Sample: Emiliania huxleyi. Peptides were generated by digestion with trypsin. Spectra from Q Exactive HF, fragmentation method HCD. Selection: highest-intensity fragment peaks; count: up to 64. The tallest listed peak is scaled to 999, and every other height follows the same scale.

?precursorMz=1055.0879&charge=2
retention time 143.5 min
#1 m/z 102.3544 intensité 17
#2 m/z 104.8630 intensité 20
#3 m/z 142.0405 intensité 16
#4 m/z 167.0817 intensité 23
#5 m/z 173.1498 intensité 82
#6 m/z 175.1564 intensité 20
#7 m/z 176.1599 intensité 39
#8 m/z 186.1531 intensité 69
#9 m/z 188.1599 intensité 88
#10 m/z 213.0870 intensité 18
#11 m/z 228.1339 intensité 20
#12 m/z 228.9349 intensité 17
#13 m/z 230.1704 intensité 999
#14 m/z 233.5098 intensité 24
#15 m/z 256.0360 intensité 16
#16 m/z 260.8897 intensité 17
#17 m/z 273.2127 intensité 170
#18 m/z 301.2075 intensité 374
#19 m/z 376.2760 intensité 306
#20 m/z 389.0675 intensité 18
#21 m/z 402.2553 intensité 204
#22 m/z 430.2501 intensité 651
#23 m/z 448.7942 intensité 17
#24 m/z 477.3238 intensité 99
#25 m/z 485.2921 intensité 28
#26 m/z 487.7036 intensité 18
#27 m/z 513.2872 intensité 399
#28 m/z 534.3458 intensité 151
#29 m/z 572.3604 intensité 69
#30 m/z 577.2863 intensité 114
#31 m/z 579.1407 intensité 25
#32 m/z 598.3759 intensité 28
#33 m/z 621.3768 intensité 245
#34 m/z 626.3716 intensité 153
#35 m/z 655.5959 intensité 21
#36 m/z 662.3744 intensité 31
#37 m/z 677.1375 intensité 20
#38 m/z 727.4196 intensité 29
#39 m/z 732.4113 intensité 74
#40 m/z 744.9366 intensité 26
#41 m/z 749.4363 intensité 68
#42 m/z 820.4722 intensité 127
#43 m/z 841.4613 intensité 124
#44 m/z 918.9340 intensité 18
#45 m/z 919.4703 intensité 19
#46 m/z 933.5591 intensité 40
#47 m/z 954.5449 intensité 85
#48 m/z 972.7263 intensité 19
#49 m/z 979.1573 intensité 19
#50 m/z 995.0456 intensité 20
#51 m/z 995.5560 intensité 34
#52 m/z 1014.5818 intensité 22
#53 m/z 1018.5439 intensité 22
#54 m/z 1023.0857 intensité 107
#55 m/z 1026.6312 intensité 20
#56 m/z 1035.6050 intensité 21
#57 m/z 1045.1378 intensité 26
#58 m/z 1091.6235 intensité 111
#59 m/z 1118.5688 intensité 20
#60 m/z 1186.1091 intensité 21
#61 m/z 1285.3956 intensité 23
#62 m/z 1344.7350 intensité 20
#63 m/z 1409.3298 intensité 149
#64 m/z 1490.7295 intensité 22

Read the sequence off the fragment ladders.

From precursor m/z 1055.0879 and charge 2+, the neutral mass comes to 2108.161 Da.

The y series goes from the C-terminus, and its starting value is water plus a proton (19.018):
y1 376.2760: +357.2582 = K(+229.16)
y2 477.3238: +101.0478 = T
y3 534.3458: +57.0220 = G
y4 621.3768: +87.0310 = S
y5 749.4363: +128.0595 = Q
y6 820.4722: +71.0359 = A
y7 933.5591: +113.0869 = L/I
y9 1091.6235: +158.0644 = tentatively A + S, or G + T, order unknown
The whole peptide (MH+) lies 1017.55 above the last y ion, matching a gap that this step does not resolve

For the b series, read from the N-terminus and start from a proton (1.007):
b1 301.2075: +300.2002 = A with the terminal +229.16
b2 430.2501: +129.0426 = E
b3 577.2863: +147.0362 = M(+15.99)
b? 1018.5439: +441.2576 = a gap that this step does not resolve

Sequence with mass gaps: (tmt)-AEM(ox)[441.2576][158.0644]LAQSGTK(tmt). L stands for leucine or isoleucine, which have the same mass.

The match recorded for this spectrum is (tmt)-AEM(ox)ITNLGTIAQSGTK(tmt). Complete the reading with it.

441.2576: ITNL, 441.259 by calculation
158.0644: GT, 158.069 by calculation
Peptide mass: 2108.155 Da (calculated).

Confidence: high, 99%
Fragment assignments: 228.1339 = internal NL, 230.1704 = whole tag, 273.2127 = a1, 301.2075 = b1, 376.2760 = y1, 402.2553 = a2, 430.2501 = b2, 477.3238 = y2, 513.2872 = b3-CH4SO, 534.3458 = y3, 577.2863 = b3, 621.3768 = y4, 626.3716 = b4-CH4SO, 727.4196 = b5-CH4SO, 732.4113 = y5-NH3, 749.4363 = y5, 820.4722 = y6, 841.4613 = b6-CH4SO, 933.5591 = y7, 954.5449 = b7-CH4SO, 1018.5439 = b7, 1023.0857 = prec-CH4SO 2+, 1091.6235 = y9